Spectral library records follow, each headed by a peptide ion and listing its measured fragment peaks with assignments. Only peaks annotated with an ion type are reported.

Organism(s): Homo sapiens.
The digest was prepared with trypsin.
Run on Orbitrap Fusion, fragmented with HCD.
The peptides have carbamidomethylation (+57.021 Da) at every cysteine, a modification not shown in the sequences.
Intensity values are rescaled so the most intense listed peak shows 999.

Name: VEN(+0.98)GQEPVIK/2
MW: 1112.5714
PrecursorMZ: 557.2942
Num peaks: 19
129.10 137 y1-H2O
130.09 95 y1-NH3
147.11 172 y1
197.13 114 PV internal
201.12 806 a2
229.12 364 b2
260.20 208 y2
301.12 54 N(+0.98)GQ internal
310.21 100 PVI internal
430.15 88 EN(+0.98)GQ internal
456.32 718 y4
567.35 94 y5-H2O
585.36 124 y5
713.42 82 y6
770.44 372 y7
854.39 316 b8
885.47 999 y8
996.49 156 y9-H2O
1014.51 375 y9
Match probability: 0.99

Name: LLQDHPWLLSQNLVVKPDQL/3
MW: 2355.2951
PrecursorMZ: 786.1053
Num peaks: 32
159.09 141 immonium W
199.18 258 a2
200.14 495 NL-CO internal
216.10 184 SQ internal
227.17 152 b2
228.13 148 NL internal
228.17 120 VK internal
242.15 130 y2-H2O
243.11 118 QN internal
244.09 150 QD internal
260.16 121 y2
330.14 175 SQN internal
341.14 233 PDQ internal
455.21 123 y4-NH3
472.24 999 y4
590.30 133 b5-NH3
600.34 584 y5
602.32 118 b10^2
607.33 170 b5
699.40 573 y6
714.88 109 b12-NH3^2
723.39 128 b12^2
798.48 568 y7
890.46 407 b7
911.55 123 y8
975.54 118 a8
985.52 144 b8-H2O
1003.54 734 b8
1116.63 550 b9
1185.65 199 b10-H2O
1186.63 227 b10-NH3
1203.64 154 b10
Match probability: 0.99

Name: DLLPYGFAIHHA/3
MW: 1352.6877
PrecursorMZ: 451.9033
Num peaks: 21
120.08 131 immonium F
136.08 123 immonium Y
183.15 93 LP-CO internal
201.12 999 a2
209.11 40 y2-H2O
211.14 42 LP internal
227.11 204 y2
229.12 246 b2
233.13 345 PY-CO internal
261.12 85 PY internal
275.12 83 HH internal
318.15 80 PYG internal
322.19 40 AIH internal
364.17 216 y3
477.26 44 y4
506.75 54 y9^2
507.26 62 y9^2 M+1
536.25 50 PYGFA internal
548.30 66 y5
752.38 274 y7
915.45 145 y8
Match probability: 0.99

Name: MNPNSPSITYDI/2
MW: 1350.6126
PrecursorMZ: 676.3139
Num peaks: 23
132.10 227 y1
136.08 999 immonium Y
229.06 126 b2-NH3
229.12 109 y2-H2O
246.09 257 b2
247.13 483 y2
280.17 116 PSI-H2O internal
281.12 145 PNS-H2O internal
298.18 130 PSI internal
299.13 481 PNS internal
380.15 358 TYD internal
399.22 85 PSIT internal
413.18 78 NPNS internal
483.22 109 PNSPS internal
527.19 144 b5-NH3
544.22 160 b5
596.30 107 PNSPSI internal
711.28 90 b7-NH3
728.31 83 b7
808.41 94 y7
841.39 136 b8
895.45 163 y8
924.42 113 b9-H2O
Match probability: 0.99